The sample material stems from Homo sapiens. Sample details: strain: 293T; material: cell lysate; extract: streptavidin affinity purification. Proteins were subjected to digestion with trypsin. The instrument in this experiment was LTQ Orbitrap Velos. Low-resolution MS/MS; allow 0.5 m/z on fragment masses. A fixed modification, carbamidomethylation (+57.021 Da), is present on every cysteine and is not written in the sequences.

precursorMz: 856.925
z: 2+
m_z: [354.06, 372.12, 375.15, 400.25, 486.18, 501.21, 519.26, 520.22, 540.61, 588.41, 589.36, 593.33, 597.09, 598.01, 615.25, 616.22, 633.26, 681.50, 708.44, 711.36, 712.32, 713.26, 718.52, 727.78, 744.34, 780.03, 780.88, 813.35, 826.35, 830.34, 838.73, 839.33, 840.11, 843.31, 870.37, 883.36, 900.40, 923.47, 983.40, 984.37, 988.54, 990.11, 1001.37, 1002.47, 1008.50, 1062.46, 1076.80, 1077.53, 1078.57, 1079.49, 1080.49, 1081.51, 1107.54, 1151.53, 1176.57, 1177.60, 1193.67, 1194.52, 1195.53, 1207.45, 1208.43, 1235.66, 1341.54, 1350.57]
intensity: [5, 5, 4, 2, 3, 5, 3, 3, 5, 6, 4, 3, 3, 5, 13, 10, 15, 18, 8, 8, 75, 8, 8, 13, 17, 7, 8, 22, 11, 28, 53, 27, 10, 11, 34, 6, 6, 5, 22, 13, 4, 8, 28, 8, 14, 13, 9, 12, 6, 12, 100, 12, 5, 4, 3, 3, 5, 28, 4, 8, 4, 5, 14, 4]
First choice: EEIFNPLGTPSQNMK(+8.01)
Posterior probability: 0.99
Alternative assignments: none found
Molecular formula: C68[13C]6H117N17[15N]2O25S | Monoisotopic mass: 1711.8331 Da | Matched intensity: 56% | Protein: Interferon-induced GTP-binding protein Mx2 (MX2, P20592) | Taxon: Homo sapiens
Ions assigned: 400.25 y3 | 712.32 y6 | 813.35 y7 | 870.37 y8 | 983.40 y9 | 1080.49 y10 | 1194.52 y11 | 1341.54 y12 | 727.78 y13^2 | 372.12 b3 | 519.26 b4 | 633.26 b5 | 843.31 b7 | 900.40 b8 | 1001.37 b9 | 1062.46 y10-H2O | 1176.57 y11-H2O | 354.06 b3-H2O | 501.21 b4-H2O | 826.35 b7-NH3 | 883.36 b8-NH3 | 615.25 y5 or b5-H2O | 1002.47 b9+i | 1081.51 y10+i | 1195.53 y11+i